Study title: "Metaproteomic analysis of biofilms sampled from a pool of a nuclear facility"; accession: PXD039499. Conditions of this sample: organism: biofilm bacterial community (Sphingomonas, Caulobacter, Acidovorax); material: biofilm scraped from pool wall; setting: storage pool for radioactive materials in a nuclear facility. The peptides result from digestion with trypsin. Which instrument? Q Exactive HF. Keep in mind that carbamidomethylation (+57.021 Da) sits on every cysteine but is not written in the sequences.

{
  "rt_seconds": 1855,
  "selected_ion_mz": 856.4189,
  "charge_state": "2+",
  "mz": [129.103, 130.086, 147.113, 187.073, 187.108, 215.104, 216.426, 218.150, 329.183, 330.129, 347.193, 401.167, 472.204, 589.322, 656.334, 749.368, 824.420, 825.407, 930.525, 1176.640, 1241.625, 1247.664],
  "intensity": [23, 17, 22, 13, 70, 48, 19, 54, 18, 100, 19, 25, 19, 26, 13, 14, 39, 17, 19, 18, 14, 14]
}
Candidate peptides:
* DVDAAYM[Oxidation]NKVELEAK - 80%
* DVDAAYM[Oxidation]NKVELQ[Deamidated]AK - 10%
The fragments do not clearly separate these candidates.
Observed mass: 1710.823 Da
Annotation (best match):
  129.103 y1-18
  130.086 y1-17
  147.113 y1
  187.073 DA internal
  187.108 a2
  215.104 b2
  218.150 y2
  329.183 y3-18
  330.129 b3
  347.193 y3
  401.167 b4
  472.204 b5
  589.322 y5
  656.334 y11^2
  749.368 y13^2
  824.420 prec-64^2
  930.525 y8
  1247.664 y11-64